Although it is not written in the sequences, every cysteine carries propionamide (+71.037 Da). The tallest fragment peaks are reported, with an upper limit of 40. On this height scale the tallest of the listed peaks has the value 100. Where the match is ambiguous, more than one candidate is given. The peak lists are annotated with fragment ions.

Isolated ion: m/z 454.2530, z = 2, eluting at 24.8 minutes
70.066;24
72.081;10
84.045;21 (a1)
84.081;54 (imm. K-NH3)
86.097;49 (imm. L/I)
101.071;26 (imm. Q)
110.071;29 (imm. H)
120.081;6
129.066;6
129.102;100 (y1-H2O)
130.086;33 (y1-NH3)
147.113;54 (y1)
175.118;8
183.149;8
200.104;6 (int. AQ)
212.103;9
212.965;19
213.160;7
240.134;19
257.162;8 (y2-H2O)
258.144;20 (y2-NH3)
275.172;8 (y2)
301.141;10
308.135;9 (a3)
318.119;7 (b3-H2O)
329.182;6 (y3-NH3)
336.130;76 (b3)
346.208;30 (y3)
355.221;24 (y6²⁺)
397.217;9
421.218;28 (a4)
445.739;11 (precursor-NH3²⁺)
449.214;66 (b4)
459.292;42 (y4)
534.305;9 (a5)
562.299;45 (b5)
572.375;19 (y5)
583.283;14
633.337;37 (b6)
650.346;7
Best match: [-17.0265]-QSHLLAQK (99%)
Monoisotopic mass: 906.4923 Da; Precursor mass error: -1.0 ppm; Explained intensity: 84%; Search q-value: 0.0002; Protein's organism: Bos taurus; Residues the ladder does not order: Q1-S2

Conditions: Organism(s): Bos taurus. Sample conditions: strain: German Holstein; material: kidney cortex and medulla; medium: total mixed ration, 15% crude protein. The protein sample was treated with trypsin for digestion. Spectra from Q Exactive HF.